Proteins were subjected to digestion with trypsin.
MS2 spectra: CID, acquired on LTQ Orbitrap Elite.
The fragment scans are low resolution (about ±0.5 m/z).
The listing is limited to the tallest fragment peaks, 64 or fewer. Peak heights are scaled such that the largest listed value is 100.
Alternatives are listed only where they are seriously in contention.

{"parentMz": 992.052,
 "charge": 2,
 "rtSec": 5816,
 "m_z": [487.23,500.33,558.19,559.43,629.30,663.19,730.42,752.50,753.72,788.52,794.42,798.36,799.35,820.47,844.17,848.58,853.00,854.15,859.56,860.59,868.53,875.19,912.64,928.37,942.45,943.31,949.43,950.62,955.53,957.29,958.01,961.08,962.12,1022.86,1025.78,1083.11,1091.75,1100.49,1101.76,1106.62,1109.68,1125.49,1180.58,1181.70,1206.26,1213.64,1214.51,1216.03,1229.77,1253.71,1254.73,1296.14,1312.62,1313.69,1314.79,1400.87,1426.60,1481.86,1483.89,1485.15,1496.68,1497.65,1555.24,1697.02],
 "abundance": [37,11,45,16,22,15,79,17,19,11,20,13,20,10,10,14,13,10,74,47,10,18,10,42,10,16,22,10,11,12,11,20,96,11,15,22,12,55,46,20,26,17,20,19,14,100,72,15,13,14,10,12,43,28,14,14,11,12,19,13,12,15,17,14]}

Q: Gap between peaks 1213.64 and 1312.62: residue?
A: Measured gap 98.98 versus residue mass 99.07: a match to valine (V).

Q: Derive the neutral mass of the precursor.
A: A neutral mass of 1982.089 Da follows from (m/z − 1.00728) × 2.

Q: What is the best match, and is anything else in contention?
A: EVDGVK(+43.01)VLQLETAAGAAIR
Confidence: strong, 85%

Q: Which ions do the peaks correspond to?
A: y5 (487.23); b5 (500.33); y6 (558.19); y7 (629.30); y8 (730.42); b7-H2O (752.50); y16++ (820.47); b17++ (848.58); y9 (859.56); y9 iso1 (860.59); y10-NH3 (955.53); y11 (1100.49); b10-H2O (1106.62); y12 (1213.64); y12 iso1 (1214.51); b11 (1253.71); b11 iso1 (1254.73); y13 (1312.62); y13 iso1 (1313.69); y14 (1483.89); b14 (1496.68)